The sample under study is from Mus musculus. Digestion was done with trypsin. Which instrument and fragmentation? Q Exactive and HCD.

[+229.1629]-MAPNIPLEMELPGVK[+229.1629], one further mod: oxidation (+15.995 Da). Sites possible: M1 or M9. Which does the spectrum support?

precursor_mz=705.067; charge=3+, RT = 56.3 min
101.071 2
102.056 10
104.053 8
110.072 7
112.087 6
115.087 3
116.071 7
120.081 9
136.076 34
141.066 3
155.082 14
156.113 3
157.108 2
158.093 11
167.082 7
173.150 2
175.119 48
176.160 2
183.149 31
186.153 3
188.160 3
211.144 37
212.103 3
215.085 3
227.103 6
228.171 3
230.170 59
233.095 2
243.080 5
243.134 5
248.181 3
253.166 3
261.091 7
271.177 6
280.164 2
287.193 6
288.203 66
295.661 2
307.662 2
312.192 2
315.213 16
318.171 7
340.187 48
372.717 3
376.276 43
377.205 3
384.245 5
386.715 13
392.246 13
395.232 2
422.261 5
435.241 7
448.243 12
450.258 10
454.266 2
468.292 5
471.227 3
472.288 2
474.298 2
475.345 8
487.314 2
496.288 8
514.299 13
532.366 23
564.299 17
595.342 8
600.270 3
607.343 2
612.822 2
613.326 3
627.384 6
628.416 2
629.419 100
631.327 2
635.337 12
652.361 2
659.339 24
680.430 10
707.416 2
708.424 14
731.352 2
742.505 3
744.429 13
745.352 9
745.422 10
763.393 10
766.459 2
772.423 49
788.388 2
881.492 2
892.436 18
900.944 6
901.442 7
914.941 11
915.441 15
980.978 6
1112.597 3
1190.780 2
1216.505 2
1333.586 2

The site of modification is M1; the peptide is [+229.1629]-M[+15.9949]APNIPLEMELPGVK[+229.1629]. Placement on M1 fits b2 at 448.243, b4 at 659.339 and b5 at 772.423; placement on M9 does not.

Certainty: very strong
Ion assignments:
immonium E: 102.056
immonium M: 104.053
cleaved tag: 230.170
y4++: 315.213
int(PLE): 340.187
y1: 376.276
b1: 377.205
b2-CH4SO: 384.245
b2: 448.243
int(PLEM): 471.227
y2: 475.345
y3: 532.366
b4-CH4SO: 595.342
int(PLEME): 600.270
y4: 629.419
b4: 659.339
b5-CH4SO: 708.424
y5: 742.505
a5: 744.429
b5: 772.423